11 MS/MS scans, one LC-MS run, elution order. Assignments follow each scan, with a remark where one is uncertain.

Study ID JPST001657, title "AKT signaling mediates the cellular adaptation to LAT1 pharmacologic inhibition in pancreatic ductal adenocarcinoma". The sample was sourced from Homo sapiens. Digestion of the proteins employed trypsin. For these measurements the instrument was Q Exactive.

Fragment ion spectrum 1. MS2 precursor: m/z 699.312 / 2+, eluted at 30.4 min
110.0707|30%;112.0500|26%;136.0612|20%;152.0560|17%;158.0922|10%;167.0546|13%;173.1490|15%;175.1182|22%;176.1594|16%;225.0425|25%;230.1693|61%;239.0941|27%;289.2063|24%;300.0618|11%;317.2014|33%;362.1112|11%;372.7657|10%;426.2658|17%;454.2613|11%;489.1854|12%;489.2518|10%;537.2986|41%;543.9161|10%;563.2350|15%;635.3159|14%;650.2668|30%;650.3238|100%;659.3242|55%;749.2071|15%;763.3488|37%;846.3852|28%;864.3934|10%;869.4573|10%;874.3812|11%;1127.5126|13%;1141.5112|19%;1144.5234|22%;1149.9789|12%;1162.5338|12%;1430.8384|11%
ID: [TMT6plex]-SHT[Phospho]LSGGC[Carbamidomethyl]GGR
Chance of being right: 99%
Chemical formula: C49[13C]4H90N18[15N]O21PS; Protein: Insulin receptor substrate 2 (IRS2, Q9Y4H2); Organism: Homo sapiens
Explained peaks:
110.0707|30% imm(H);112.0500|26% n/a;136.0612|20% n/a;152.0560|17% n/a;158.0922|10% y1-NH3+;167.0546|13% n/a;173.1490|15% n/a;175.1182|22% y1+;176.1594|16% n/a;225.0425|25% n/a;230.1693|61% cleaved tag;239.0941|27% n/a;289.2063|24% a1+;300.0618|11% n/a;317.2014|33% b1+;362.1112|11% int. SGGC[Carbamidomethyl];372.7657|10% n/a;426.2658|17% a2+;454.2613|11% b2+;489.1854|12% y5-NH3+;489.2518|10% n/a;537.2986|41% b3-H3PO4+;543.9161|10% n/a;563.2350|15% y6+;635.3159|14% n/a;650.2668|30% y7+;650.3238|100% prec-H3PO4++;659.3242|55% n/a;749.2071|15% n/a;763.3488|37% y8+;846.3852|28% y9-H3PO4+;864.3934|10% n/a;869.4573|10% n/a;874.3812|11% n/a;1127.5126|13% n/a;1141.5112|19% n/a;1144.5234|22% n/a;1149.9789|12% n/a;1162.5338|12% n/a;1430.8384|11% n/a

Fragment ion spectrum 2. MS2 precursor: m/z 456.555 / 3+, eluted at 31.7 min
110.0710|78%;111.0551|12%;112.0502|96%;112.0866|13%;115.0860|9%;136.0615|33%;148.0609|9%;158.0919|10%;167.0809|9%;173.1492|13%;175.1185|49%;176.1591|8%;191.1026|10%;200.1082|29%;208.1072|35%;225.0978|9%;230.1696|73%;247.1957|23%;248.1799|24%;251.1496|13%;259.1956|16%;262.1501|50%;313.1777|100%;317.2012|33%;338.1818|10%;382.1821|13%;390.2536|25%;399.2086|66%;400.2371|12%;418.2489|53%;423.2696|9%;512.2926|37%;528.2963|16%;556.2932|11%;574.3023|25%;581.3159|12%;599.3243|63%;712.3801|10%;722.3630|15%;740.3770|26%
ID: [TMT6plex]-STSS[Phospho]PSLHSR
Chance of being right: 80%
Competing matches: [TMT6plex]-STS[Phospho]SPSLHSR, 15%
Protein: Anaphase-promoting complex subunit 1 (ANAPC1, Q9H1A4); Organism: Homo sapiens
Explained peaks (first sequence):
110.0710|78% imm(H);111.0551|12% n/a;112.0502|96% n/a;112.0866|13% imm(R-NH3);115.0860|9% n/a;136.0615|33% n/a;148.0609|9% n/a;158.0919|10% y1-NH3+;167.0809|9% n/a;173.1492|13% n/a;175.1185|49% y1+;176.1591|8% n/a;191.1026|10% y3-H2O++;200.1082|29% y3++;208.1072|35% n/a;225.0978|9% int. HS;230.1696|73% cleaved tag;247.1957|23% n/a;248.1799|24% n/a;251.1496|13% int. LH;259.1956|16% n/a;262.1501|50% y2+;313.1777|100% n/a;317.2012|33% b1+;338.1818|10% int. SLH;382.1821|13% y3-NH3+;390.2536|25% a2+;399.2086|66% y3+;400.2371|12% b2-H2O+;418.2489|53% b2+;423.2696|9% n/a;512.2926|37% y4+;528.2963|16% n/a;556.2932|11% n/a;574.3023|25% b4-H3PO4+;581.3159|12% y5-H2O+;599.3243|63% y5+;712.3801|10% n/a;722.3630|15% n/a;740.3770|26% n/a

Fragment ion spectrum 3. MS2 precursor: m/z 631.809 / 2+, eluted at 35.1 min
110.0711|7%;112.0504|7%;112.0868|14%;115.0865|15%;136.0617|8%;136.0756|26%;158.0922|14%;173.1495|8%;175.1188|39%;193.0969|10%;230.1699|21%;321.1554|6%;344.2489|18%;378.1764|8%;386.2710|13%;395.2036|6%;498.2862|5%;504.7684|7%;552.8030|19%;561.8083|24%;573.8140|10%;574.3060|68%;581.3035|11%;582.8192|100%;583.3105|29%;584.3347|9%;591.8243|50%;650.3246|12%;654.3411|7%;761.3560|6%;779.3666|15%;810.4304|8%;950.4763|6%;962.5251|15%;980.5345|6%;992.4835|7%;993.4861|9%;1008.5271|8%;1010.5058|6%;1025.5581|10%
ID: [TMT6plex]-RES[Phospho]SVGYR
Chance of being right: 95%
Chemical formula: C47[13C]4H85N15[15N]O19P; Protein: Ras and Rab interactor 1 (RIN1, Q13671); Organism: Homo sapiens
Explained peaks:
110.0711|7% n/a;112.0504|7% n/a;112.0868|14% imm(R-NH3);115.0865|15% n/a;136.0617|8% n/a;136.0756|26% imm(Y);158.0922|14% y1-NH3+;173.1495|8% n/a;175.1188|39% y1+;193.0969|10% n/a;230.1699|21% cleaved tag;321.1554|6% y2-NH3+;344.2489|18% n/a;378.1764|8% y3-NH3+;386.2710|13% b1+;395.2036|6% y3+;498.2862|5% b2-NH3+;504.7684|7% n/a;552.8030|19% n/a;561.8083|24% n/a;573.8140|10% n/a;574.3060|68% n/a;581.3035|11% y5+;582.8192|100% prec-H3PO4++;583.3105|29% n/a;584.3347|9% b3-H3PO4+;591.8243|50% n/a;650.3246|12% y6-H3PO4+;654.3411|7% n/a;761.3560|6% n/a;779.3666|15% y7-H3PO4+;810.4304|8% n/a;950.4763|6% n/a;962.5251|15% n/a;980.5345|6% n/a;992.4835|7% n/a;993.4861|9% n/a;1008.5271|8% n/a;1010.5058|6% n/a;1025.5581|10% n/a

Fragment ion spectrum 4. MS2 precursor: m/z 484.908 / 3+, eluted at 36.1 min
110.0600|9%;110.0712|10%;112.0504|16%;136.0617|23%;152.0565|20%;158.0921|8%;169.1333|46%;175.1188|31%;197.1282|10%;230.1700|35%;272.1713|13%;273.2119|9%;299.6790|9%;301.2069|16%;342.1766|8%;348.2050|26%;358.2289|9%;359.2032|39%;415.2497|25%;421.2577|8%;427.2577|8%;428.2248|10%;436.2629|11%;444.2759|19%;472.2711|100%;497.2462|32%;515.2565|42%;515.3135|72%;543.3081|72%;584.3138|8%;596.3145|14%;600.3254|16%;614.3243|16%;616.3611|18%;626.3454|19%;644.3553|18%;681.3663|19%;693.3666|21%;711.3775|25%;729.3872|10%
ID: [TMT6plex]-AGGGATPVSS[Phospho]PSR
Chance of being right: 95%
Chemical formula: C54[13C]4H99N17[15N]O23P; Protein: Microtubule cross-linking factor 1 (MTCL1, Q9Y4B5); Organism: Homo sapiens
Explained peaks:
110.0600|9% n/a;110.0712|10% n/a;112.0504|16% n/a;136.0617|23% n/a;152.0565|20% n/a;158.0921|8% y1-NH3+;169.1333|46% int. PV-CO;175.1188|31% y1+;197.1282|10% int. PV;230.1700|35% cleaved tag;272.1713|13% n/a;273.2119|9% a1+;299.6790|9% n/a;301.2069|16% b1+;342.1766|8% y3-NH3+;348.2050|26% n/a;358.2289|9% b2+;359.2032|39% y3+;415.2497|25% b3+;421.2577|8% n/a;427.2577|8% n/a;428.2248|10% y4-H3PO4+;436.2629|11% n/a;444.2759|19% a4+;472.2711|100% b4+;497.2462|32% n/a;515.2565|42% y5-H3PO4+;515.3135|72% a5+;543.3081|72% b5+;584.3138|8% n/a;596.3145|14% n/a;600.3254|16% n/a;614.3243|16% y6-H3PO4+;616.3611|18% a6+;626.3454|19% b6-H2O+;644.3553|18% b6+;681.3663|19% n/a;693.3666|21% n/a;711.3775|25% y7-H3PO4+;729.3872|10% n/a

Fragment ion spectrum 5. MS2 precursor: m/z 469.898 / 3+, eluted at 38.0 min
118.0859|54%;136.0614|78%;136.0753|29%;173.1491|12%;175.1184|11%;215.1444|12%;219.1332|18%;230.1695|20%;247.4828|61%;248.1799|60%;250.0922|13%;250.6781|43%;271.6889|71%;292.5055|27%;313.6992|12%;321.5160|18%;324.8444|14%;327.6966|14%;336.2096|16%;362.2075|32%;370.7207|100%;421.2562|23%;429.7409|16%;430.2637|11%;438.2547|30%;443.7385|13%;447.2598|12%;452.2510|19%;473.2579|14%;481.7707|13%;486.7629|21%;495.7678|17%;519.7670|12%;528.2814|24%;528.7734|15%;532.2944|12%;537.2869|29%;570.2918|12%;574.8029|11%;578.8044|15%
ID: [TMT6plex]-RRES[Phospho]YSTTV
Chance of being right: 95%
Chemical formula: C53[13C]4H96N16[15N]O22P; Protein: Ecotropic viral integration site 5 protein homolog (EVI5, O60447); Organism: Homo sapiens
Explained peaks:
118.0859|54% y1+;136.0614|78% n/a;136.0753|29% imm(Y);173.1491|12% n/a;175.1184|11% n/a;215.1444|12% n/a;219.1332|18% y2+;230.1695|20% cleaved tag;247.4828|61% n/a;248.1799|60% n/a;250.0922|13% n/a;250.6781|43% n/a;271.6889|71% b2++;292.5055|27% n/a;313.6992|12% n/a;321.5160|18% n/a;324.8444|14% n/a;327.6966|14% b3-NH3++;336.2096|16% b3++;362.2075|32% n/a;370.7207|100% b4-H3PO4++;421.2562|23% n/a;429.7409|16% n/a;430.2637|11% n/a;438.2547|30% n/a;443.7385|13% n/a;447.2598|12% n/a;452.2510|19% b5-H3PO4++;473.2579|14% n/a;481.7707|13% n/a;486.7629|21% n/a;495.7678|17% b6-H3PO4++;519.7670|12% n/a;528.2814|24% n/a;528.7734|15% n/a;532.2944|12% n/a;537.2869|29% n/a;570.2918|12% n/a;574.8029|11% n/a;578.8044|15% n/a

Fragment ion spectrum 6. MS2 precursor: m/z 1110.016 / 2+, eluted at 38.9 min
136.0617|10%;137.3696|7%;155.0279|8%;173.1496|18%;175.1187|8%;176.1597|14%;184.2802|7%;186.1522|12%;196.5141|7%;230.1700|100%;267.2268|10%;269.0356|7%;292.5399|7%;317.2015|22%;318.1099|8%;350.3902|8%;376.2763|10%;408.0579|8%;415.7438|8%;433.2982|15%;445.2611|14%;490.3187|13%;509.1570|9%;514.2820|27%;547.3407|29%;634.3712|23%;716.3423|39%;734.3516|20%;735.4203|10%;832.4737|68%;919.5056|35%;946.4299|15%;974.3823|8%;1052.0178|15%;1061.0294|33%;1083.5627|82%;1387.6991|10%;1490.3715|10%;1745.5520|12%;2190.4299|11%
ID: [TMT6plex]-SQSSDT[Phospho]EQQSPTSGGGK[TMT6plex]
Chance of being right: 95%
Chemical formula: C80[13C]8H146N23[15N]2O39P; Protein: Eukaryotic translation initiation factor 4B (EIF4B, P23588); Organism: Homo sapiens
Explained peaks:
136.0617|10% n/a;137.3696|7% n/a;155.0279|8% n/a;173.1496|18% n/a;175.1187|8% n/a;176.1597|14% n/a;184.2802|7% n/a;186.1522|12% n/a;196.5141|7% n/a;230.1700|100% cleaved tag;267.2268|10% n/a;269.0356|7% n/a;292.5399|7% n/a;317.2015|22% b1+;318.1099|8% n/a;350.3902|8% n/a;376.2763|10% y1+;408.0579|8% n/a;415.7438|8% n/a;433.2982|15% y2+;445.2611|14% b2+;490.3187|13% y3+;509.1570|9% n/a;514.2820|27% b3-H2O+;547.3407|29% y4+;634.3712|23% y5+;716.3423|39% b5-H2O+;734.3516|20% b5+;735.4203|10% y6+;832.4737|68% y7+;919.5056|35% y8+;946.4299|15% b7-H3PO4+;974.3823|8% n/a;1052.0178|15% n/a;1061.0294|33% prec-H3PO4++;1083.5627|82% n/a;1387.6991|10% y12-H3PO4+;1490.3715|10% n/a;1745.5520|12% n/a;2190.4299|11% n/a

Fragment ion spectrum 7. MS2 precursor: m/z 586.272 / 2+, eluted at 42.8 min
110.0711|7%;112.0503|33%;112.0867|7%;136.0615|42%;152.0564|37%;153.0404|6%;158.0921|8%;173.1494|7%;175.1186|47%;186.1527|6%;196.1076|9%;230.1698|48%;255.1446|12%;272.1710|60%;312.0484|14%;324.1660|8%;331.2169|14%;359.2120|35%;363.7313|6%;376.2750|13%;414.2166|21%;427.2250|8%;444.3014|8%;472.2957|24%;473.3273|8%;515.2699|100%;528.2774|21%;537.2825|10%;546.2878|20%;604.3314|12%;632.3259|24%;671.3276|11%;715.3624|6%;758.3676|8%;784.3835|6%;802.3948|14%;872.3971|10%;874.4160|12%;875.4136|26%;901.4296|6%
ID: [TMT6plex]-ELC[Carbamidomethyl]TS[Phospho]PR
Chance of being right: 95%
Chemical formula: C42[13C]4H80N12[15N]O18PS; Protein: Cerebellar degeneration-related protein 2-like (CDR2L, Q86X02); Organism: Homo sapiens
Explained peaks:
110.0711|7% n/a;112.0503|33% n/a;112.0867|7% imm(R-NH3);136.0615|42% n/a;152.0564|37% n/a;153.0404|6% n/a;158.0921|8% y1-NH3+;173.1494|7% n/a;175.1186|47% y1+;186.1527|6% n/a;196.1076|9% n/a;230.1698|48% cleaved tag;255.1446|12% y2-NH3+;272.1710|60% y2+;312.0484|14% n/a;324.1660|8% n/a;331.2169|14% a1+;359.2120|35% b1+;363.7313|6% n/a;376.2750|13% n/a;414.2166|21% n/a;427.2250|8% n/a;444.3014|8% a2+;472.2957|24% b2+;473.3273|8% n/a;515.2699|100% n/a;528.2774|21% n/a;537.2825|10% prec-H3PO4++;546.2878|20% n/a;604.3314|12% a3+;632.3259|24% b3+;671.3276|11% n/a;715.3624|6% b4-H2O+;758.3676|8% n/a;784.3835|6% n/a;802.3948|14% b5-H3PO4+;872.3971|10% n/a;874.4160|12% n/a;875.4136|26% n/a;901.4296|6% n/a

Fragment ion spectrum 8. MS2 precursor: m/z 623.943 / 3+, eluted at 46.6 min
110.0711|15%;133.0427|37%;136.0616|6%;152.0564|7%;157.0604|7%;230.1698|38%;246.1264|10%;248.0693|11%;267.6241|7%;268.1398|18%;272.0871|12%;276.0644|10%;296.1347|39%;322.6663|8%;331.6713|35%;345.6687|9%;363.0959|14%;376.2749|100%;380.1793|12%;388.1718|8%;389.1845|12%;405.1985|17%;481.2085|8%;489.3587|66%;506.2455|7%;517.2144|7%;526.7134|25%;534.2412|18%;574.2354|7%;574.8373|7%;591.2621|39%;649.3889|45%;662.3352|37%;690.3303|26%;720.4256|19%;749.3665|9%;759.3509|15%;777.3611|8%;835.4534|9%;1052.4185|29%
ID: [Acetyl]-S[Phospho]RHEGVSC[Carbamidomethyl]DAC[Carbamidomethyl]LK[TMT6plex]
Chance of being right: 99%
Chemical formula: C69[13C]4H122N22[15N]O28PS2; Protein: E3 ubiquitin-protein ligase KCMF1 (KCMF1, Q9P0J7); Organism: Homo sapiens
Explained peaks:
110.0711|15% imm(H);133.0427|37% imm(C(cam));136.0616|6% n/a;152.0564|7% n/a;157.0604|7% n/a;230.1698|38% cleaved tag;246.1264|10% n/a;248.0693|11% int. SC[Carbamidomethyl];267.6241|7% b4-H3PO4++;268.1398|18% b2-H3PO4+;272.0871|12% n/a;276.0644|10% int. C[Carbamidomethyl]D;296.1347|39% b5-H3PO4++;322.6663|8% n/a;331.6713|35% n/a;345.6687|9% b6-H3PO4++;363.0959|14% int. SC[Carbamidomethyl]D;376.2749|100% y1+;380.1793|12% n/a;388.1718|8% n/a;389.1845|12% b7-H3PO4++;405.1985|17% b3-H3PO4+;481.2085|8% n/a;489.3587|66% y2+;506.2455|7% n/a;517.2144|7% n/a;526.7134|25% b9-H3PO4++;534.2412|18% b4-H3PO4+;574.2354|7% n/a;574.8373|7% n/a;591.2621|39% b5-H3PO4+;649.3889|45% y3+;662.3352|37% n/a;690.3303|26% b6-H3PO4+;720.4256|19% y4+;749.3665|9% n/a;759.3509|15% n/a;777.3611|8% b7-H3PO4+;835.4534|9% y5+;1052.4185|29% b9-H3PO4+

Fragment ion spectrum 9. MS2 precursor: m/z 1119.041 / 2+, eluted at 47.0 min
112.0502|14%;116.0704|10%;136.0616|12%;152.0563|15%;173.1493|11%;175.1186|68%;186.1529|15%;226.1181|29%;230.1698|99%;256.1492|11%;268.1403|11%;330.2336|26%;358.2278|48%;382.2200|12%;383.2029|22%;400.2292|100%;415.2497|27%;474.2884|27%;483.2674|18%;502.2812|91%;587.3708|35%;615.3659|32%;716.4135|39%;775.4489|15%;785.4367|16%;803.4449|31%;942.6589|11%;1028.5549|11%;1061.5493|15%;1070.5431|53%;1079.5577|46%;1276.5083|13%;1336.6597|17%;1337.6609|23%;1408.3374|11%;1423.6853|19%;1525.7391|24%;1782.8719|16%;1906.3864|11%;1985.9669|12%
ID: [TMT6plex]-QGSITSPQANEQSVT[Phospho]PQR
Chance of being right: 98%
Chemical formula: C86[13C]4H151N27[15N]O36P; Protein: Serine/arginine repetitive matrix protein 2 (SRRM2, Q9UQ35); Organism: Homo sapiens
Explained peaks:
112.0502|14% n/a;116.0704|10% n/a;136.0616|12% n/a;152.0563|15% n/a;173.1493|11% n/a;175.1186|68% y1+;186.1529|15% n/a;226.1181|29% int. PQ;230.1698|99% cleaved tag;256.1492|11% n/a;268.1403|11% n/a;330.2336|26% a1+;358.2278|48% b1+;382.2200|12% y3-H2O+;383.2029|22% y3-NH3+;400.2292|100% y3+;415.2497|27% b2+;474.2884|27% a3+;483.2674|18% y4-H3PO4+;502.2812|91% b3+;587.3708|35% a4+;615.3659|32% b4+;716.4135|39% b5+;775.4489|15% a6+;785.4367|16% b6-H2O+;803.4449|31% b6+;942.6589|11% n/a;1028.5549|11% b8+;1061.5493|15% n/a;1070.5431|53% n/a;1079.5577|46% n/a;1276.5083|13% n/a;1336.6597|17% y12-H3PO4+;1337.6609|23% y12-H3PO4+ 13C;1408.3374|11% n/a;1423.6853|19% y13-H3PO4+;1525.7391|24% n/a;1782.8719|16% n/a;1906.3864|11% n/a;1985.9669|12% n/a

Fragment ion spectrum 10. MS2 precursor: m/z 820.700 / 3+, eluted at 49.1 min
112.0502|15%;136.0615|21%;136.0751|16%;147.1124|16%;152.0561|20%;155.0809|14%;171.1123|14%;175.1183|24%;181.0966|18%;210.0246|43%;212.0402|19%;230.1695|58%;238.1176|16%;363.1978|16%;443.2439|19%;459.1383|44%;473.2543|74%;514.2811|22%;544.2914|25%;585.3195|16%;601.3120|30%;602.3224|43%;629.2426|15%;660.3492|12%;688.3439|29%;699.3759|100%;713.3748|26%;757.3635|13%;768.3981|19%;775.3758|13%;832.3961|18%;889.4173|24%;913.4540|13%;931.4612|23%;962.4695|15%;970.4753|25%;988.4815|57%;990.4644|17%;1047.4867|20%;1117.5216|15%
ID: [TMT6plex]-GADAGSSGGTGPTEGYS[Phospho]PPAASTR
Chance of being right: 99%
Chemical formula: C95[13C]4H156N28[15N]O42P; Protein: Protein VCF1 (VCF1, Q969W3); Organism: Homo sapiens
Explained peaks:
112.0502|15% n/a;136.0615|21% n/a;136.0751|16% imm(Y);147.1124|16% n/a;152.0561|20% n/a;155.0809|14% int. GP;171.1123|14% n/a;175.1183|24% y1+;181.0966|18% n/a;210.0246|43% n/a;212.0402|19% n/a;230.1695|58% cleaved tag;238.1176|16% n/a;363.1978|16% y3+;443.2439|19% n/a;459.1383|44% n/a;473.2543|74% b3+;514.2811|22% n/a;544.2914|25% b4+;585.3195|16% n/a;601.3120|30% b5+;602.3224|43% y6+;629.2426|15% n/a;660.3492|12% a6+;688.3439|29% b6+;699.3759|100% y7+;713.3748|26% n/a;757.3635|13% b7-H2O+;768.3981|19% y8-H3PO4+;775.3758|13% b7+;832.3961|18% b8+;889.4173|24% b9+;913.4540|13% n/a;931.4612|23% y9-H3PO4+;962.4695|15% a10+;970.4753|25% n/a;988.4815|57% y10-H3PO4+;990.4644|17% b10+;1047.4867|20% b11+;1117.5216|15% y11-H3PO4+

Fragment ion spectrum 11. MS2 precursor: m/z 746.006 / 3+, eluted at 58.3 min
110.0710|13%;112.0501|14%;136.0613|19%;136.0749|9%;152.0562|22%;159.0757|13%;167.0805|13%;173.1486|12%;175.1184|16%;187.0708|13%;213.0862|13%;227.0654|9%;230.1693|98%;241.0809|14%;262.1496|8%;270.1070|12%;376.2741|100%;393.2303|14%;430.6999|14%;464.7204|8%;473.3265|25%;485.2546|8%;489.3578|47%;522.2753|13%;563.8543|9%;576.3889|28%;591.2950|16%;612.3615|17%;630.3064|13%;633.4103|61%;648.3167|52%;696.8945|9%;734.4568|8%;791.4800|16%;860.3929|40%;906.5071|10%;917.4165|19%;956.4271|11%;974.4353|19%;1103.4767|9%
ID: [TMT6plex]-YES[Phospho]GPDGGEEDGTGSLK[TMT6plex]
Chance of being right: 99%
Chemical formula: C85[13C]8H145N20[15N]2O39P; Protein: Isoform N of Kinesin light chain 1 (KLC1, Q07866-6); Organism: Homo sapiens
Explained peaks:
110.0710|13% n/a;112.0501|14% n/a;136.0613|19% n/a;136.0749|9% imm(Y);152.0562|22% n/a;159.0757|13% int. GT;167.0805|13% n/a;173.1486|12% n/a;175.1184|16% n/a;187.0708|13% int. GE;213.0862|13% int. PD;227.0654|9% n/a;230.1693|98% cleaved tag;241.0809|14% n/a;262.1496|8% n/a;270.1070|12% int. GPD;376.2741|100% y1+;393.2303|14% b1+;430.6999|14% n/a;464.7204|8% n/a;473.3265|25% n/a;485.2546|8% n/a;489.3578|47% y2+;522.2753|13% b2+;563.8543|9% n/a;576.3889|28% y3+;591.2950|16% b3-H3PO4+;612.3615|17% n/a;630.3064|13% n/a;633.4103|61% y4+;648.3167|52% b4-H3PO4+;696.8945|9% n/a;734.4568|8% y5+;791.4800|16% y6+;860.3929|40% b6-H3PO4+;906.5071|10% y7+;917.4165|19% b7-H3PO4+;956.4271|11% n/a;974.4353|19% b8-H3PO4+;1103.4767|9% b9-H3PO4+